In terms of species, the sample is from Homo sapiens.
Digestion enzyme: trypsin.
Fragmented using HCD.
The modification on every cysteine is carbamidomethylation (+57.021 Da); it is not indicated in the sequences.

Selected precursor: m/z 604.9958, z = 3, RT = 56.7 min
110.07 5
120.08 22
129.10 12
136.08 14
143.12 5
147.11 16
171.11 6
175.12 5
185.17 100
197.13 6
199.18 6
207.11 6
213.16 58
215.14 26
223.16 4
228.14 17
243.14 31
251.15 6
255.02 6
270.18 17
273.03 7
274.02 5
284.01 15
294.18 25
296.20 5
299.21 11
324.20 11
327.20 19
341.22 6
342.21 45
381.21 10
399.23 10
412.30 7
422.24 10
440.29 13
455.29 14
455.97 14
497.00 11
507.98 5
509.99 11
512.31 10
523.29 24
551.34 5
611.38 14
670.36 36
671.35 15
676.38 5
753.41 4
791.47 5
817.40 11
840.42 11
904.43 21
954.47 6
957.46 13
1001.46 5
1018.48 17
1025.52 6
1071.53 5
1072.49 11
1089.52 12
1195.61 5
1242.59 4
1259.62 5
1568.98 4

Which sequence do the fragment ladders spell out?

In neutral form, the 3+ precursor at m/z 604.9958 has a mass of 1811.966 Da.

With water plus a proton (19.018) as the starting point, the y ladder from the C-terminus reads:
y1 147.11: +128.09 = K
y2 294.18: +147.07 = F
y3 422.24: +128.06 = Q
y4 523.29: +101.05 = T
y5 670.36: +147.07 = F
y6 817.40: +147.04 = M(+15.99)
y7 904.43: +87.03 = S
y8 1018.48: +114.05 = N
y9 1089.52: +71.04 = A
y11 1259.62: +170.10 = a gap that fits A + V, or G + L/I (order open)
From: last y ion; to: whole peptide (MH+); difference: 553.35 = a stretch that the mass alone does not identify

Take a proton (1.007) as the start and read the b series from the N-terminus:
b2 213.16: +212.15 = a gap that fits L/I + V (order open)
b3 342.21: +129.05 = E
b4 455.29: +113.08 = L/I
b 611.38: +156.09 = a gap that fits R, or G + V (order open)

b 455.29 plus y 1259.62 differs from the neutral mass plus two protons by 99.07 = V
b 611.38 plus y 1259.62 differs from the neutral mass plus two protons by 57.02 = G
b 611.38 plus y 1089.52 differs from the neutral mass plus two protons by 113.08 = L/I

Result: [212.15 Da]ELVGLANSM[+15.9949]FTQFK, incomplete where a mass is shown. L = Leu or Ile.

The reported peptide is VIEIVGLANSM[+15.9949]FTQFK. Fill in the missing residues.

The gap of 212.15 is VI, calculated 212.152.
The whole peptide comes to 1811.949 Da, against 1811.966 measured.

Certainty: confident, 99%
Marked peaks: 120.08 is imm F; 129.10 is y1-H2O; 143.12 is internal GL-CO; 147.11 is y1; 171.11 is internal GL; 185.17 is a2; 213.16 is b2; 215.14 is internal IE-CO; 243.14 is internal IE; 270.18 is internal IVG; 294.18 is y2; 324.20 is b3-H2O; 341.22 is internal VGLA; 342.21 is b3; 399.23 is internal EIVG; 422.24 is y3; 455.29 is b4; 523.29 is y4; 611.38 is b6; 670.36 is y5; 817.40 is y6; 904.43 is y7; 1001.46 is y8-NH3; 1018.48 is y8; 1025.52 is y9-CH4SO; 1072.49 is y9-NH3; 1089.52 is y9; 1242.59 is y11-NH3; 1259.62 is y11